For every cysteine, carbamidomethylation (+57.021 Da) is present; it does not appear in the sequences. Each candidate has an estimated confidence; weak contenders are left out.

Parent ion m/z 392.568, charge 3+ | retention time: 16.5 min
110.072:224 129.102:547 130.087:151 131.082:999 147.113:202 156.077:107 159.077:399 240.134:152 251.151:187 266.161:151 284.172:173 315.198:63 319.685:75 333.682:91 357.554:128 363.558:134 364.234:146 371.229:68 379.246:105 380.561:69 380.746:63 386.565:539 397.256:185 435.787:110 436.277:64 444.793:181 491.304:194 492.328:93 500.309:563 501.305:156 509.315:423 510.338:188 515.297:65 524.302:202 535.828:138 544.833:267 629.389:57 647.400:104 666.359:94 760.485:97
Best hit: SAEKLHILHK
Chance of being right: 0.99
Calculated mass: 1174.6822 Da
Intensity explained: 83%
Bonds covered: 9 of 9
Ion assignments:
110.072 224 imm H
129.102 547 y1-H2O
130.087 151 y1-NH3
131.082 999 a2
147.113 202 y1
156.077 107 ?
159.077 399 b2
240.134 152 ?
251.151 187 int LH
266.161 151 y2-H2O
284.172 173 y2
315.198 63 ?
319.685 75 ?
333.682 91 b6++
357.554 128 ?
363.558 134 y9+++
364.234 146 int LHI
371.229 68 int EKL
379.246 105 y3-H2O
380.561 69 ?
380.746 63 y6++
386.565 539 p-H2O+++
397.256 185 y3
435.787 110 ?
436.277 64 y7-NH3++
444.793 181 y7++
491.304 194 ?
492.328 93 y4-H2O
500.309 563 y8-H2O++
501.305 156 ?
509.315 423 y8++
510.338 188 y4
515.297 65 b9++
524.302 202 ?
535.828 138 y9-H2O++
544.833 267 y9++
629.389 57 ?
647.400 104 y5
666.359 94 b6
760.485 97 y6

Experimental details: Recorded for this sample: run type: standard. Fragmentation mode: HCD. Origin: chemical peptide synthesis.